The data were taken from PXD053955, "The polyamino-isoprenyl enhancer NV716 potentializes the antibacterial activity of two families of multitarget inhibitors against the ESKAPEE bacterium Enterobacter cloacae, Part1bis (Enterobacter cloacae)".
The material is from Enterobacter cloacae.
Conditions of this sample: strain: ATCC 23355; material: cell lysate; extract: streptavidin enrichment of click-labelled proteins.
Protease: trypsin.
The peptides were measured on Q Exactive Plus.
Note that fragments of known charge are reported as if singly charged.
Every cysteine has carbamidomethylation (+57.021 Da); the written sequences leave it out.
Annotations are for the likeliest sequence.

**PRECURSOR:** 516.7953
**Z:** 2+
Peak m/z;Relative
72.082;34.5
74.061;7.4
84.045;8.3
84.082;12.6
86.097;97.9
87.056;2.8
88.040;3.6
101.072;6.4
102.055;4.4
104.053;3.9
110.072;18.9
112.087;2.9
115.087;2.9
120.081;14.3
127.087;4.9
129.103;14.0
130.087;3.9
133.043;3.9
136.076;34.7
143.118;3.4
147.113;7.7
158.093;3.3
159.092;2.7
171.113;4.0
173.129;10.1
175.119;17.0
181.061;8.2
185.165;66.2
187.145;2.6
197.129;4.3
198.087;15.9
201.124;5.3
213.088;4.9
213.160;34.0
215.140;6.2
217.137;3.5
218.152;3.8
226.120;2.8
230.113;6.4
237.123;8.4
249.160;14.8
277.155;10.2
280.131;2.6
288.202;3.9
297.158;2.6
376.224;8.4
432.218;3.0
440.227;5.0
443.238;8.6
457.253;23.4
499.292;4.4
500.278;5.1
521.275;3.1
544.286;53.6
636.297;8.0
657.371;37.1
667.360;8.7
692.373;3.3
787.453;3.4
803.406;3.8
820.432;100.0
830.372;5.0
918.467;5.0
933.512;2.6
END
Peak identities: 175.119: y1 +R; 457.253: y4 +PQG; 544.286: y5 +S; 657.371: y6 +L; 820.432: y7 +Y; 933.512: y8 +I; 213.160: b2 +VI; 376.224: b3 +Y; 158.093: y1-NH3; 440.227: y4-NH3; 803.406: y7-NH3; 185.165: a2; 173.129: internal-LS-CO; 201.124: internal-LS; 226.120: internal-PQ; 249.160: internal-IY-CO; 277.155: internal-IY; 72.082: Imm-V; 84.045: Imm-Q-NH3; 86.097: Imm-L/I; 101.072: Imm-Q; 112.087: Imm-R-NH3; 136.076: Imm-Y
Top candidate: VIYLSPQGR
Estimated confidence: firm, 99%
Modified residues: none | Elemental formula: C47H77N13O13 | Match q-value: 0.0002 | Protein: tRNA (guanine-N(1)-)-methyltransferase (trmD, A0A330GBC2) | Position in protein: 84-92 | Taxon: Enterobacter cloacae | Precursor neutral mass: 1031.576 Da | Stretches of unproven order: P6-G8